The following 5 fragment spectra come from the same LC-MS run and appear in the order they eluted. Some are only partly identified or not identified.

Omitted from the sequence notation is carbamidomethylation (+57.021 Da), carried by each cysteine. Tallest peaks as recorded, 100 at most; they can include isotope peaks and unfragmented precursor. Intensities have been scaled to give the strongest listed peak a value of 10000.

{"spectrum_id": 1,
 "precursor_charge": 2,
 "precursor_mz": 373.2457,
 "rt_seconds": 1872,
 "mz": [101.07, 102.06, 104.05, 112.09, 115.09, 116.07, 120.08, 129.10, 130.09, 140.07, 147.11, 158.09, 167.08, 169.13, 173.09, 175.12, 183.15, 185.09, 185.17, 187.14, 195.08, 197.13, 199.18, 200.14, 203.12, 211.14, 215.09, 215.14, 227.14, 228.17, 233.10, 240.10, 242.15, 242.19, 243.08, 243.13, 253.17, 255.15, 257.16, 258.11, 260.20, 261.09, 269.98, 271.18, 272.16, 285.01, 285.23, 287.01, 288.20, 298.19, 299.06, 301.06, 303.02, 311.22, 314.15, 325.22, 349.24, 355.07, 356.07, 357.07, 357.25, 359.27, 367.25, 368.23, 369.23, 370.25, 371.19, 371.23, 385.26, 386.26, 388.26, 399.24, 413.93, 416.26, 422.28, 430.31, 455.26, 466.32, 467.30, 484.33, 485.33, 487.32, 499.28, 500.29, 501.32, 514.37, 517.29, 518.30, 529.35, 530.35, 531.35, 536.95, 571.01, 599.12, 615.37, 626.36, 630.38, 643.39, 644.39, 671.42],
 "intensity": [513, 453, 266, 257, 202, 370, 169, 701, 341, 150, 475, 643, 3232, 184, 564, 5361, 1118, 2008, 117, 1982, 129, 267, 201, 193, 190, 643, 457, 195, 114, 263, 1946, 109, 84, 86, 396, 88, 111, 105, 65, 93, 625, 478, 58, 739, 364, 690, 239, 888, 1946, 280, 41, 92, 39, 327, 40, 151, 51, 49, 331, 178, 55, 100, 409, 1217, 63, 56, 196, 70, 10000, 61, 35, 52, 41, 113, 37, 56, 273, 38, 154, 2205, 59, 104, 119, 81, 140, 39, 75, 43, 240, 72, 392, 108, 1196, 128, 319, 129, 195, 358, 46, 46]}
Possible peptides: unidentified

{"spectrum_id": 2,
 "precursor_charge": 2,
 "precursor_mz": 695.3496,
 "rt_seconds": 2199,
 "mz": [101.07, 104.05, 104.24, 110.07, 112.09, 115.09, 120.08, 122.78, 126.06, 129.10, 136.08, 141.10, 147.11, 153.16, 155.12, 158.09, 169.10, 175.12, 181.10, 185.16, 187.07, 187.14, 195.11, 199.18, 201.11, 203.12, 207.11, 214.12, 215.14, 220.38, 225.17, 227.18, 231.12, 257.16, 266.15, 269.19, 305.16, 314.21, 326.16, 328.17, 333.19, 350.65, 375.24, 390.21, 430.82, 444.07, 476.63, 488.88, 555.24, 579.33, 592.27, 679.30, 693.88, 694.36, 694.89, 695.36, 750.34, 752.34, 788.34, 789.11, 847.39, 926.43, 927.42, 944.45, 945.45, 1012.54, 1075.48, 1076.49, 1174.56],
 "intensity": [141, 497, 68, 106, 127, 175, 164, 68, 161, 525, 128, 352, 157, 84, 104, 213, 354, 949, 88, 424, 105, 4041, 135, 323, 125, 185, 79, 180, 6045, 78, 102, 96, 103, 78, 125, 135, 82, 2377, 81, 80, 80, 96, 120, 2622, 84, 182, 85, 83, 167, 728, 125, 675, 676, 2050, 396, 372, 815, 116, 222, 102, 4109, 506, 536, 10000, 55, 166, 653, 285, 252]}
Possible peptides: unidentified

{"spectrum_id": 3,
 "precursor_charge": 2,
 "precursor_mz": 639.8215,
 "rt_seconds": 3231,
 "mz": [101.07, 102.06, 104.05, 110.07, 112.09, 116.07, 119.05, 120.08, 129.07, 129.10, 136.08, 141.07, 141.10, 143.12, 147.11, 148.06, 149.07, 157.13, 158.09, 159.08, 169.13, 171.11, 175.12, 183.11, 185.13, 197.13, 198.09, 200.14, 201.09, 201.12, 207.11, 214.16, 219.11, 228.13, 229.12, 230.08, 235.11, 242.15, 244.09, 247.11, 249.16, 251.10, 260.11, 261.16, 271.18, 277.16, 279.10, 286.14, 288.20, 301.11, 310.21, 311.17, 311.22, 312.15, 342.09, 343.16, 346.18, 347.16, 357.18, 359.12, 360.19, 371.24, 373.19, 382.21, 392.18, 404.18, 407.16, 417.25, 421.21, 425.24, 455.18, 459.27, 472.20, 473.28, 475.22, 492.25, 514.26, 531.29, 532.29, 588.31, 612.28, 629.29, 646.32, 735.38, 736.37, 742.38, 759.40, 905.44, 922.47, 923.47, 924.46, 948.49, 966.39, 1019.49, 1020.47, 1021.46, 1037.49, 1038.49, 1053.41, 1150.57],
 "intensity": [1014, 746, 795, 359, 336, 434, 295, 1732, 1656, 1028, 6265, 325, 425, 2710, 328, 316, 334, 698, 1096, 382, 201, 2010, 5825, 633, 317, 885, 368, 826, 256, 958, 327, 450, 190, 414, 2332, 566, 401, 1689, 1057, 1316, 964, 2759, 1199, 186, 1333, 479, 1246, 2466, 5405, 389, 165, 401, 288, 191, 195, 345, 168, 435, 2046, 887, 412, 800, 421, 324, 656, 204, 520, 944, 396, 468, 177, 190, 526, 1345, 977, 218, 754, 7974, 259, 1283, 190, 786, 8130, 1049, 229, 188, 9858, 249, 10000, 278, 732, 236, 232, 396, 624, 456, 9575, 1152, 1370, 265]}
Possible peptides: no reliable match

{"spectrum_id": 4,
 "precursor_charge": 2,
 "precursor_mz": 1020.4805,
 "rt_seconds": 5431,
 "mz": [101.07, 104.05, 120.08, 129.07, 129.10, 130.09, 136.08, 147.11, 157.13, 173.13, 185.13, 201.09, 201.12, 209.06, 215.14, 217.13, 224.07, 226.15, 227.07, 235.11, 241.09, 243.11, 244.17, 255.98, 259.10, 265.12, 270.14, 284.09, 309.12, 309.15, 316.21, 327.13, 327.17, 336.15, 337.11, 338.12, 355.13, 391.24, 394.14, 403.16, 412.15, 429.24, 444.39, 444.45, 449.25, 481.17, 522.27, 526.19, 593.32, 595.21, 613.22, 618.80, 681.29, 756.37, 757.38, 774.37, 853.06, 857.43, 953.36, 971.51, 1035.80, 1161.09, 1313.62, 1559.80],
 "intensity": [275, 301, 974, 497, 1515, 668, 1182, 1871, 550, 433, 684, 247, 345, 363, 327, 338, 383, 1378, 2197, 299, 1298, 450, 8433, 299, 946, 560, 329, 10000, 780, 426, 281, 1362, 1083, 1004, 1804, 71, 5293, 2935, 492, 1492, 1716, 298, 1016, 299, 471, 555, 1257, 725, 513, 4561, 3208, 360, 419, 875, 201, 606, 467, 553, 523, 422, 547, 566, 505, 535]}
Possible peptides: not identified

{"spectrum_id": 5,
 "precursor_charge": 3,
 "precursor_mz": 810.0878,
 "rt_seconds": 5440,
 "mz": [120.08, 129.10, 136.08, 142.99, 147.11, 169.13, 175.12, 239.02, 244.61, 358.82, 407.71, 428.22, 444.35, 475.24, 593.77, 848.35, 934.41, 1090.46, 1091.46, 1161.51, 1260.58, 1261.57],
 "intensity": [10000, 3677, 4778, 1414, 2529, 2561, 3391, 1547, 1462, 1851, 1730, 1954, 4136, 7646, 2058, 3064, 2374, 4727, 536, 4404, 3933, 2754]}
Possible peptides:
1. VPTGIFPLETLVAEIEEDHYR [high]
Modified residues: none
Bonds covered: 6 of 20
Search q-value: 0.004
Identified fragments:
ion	m/z
F immonium	120.08
Y immonium	136.08
a2+	169.13
y1+	175.12
y3+	475.24
y6+	848.35
y8+	1090.46
y8+ M+1	1091.46
y9+	1161.51
y10+	1260.58

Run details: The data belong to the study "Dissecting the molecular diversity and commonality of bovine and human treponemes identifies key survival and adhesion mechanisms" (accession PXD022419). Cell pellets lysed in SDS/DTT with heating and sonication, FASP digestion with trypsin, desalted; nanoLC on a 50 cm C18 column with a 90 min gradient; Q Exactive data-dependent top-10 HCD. Sample details: material: cell pellet. Digestion enzyme: trypsin. Spectra were acquired on Q Exactive.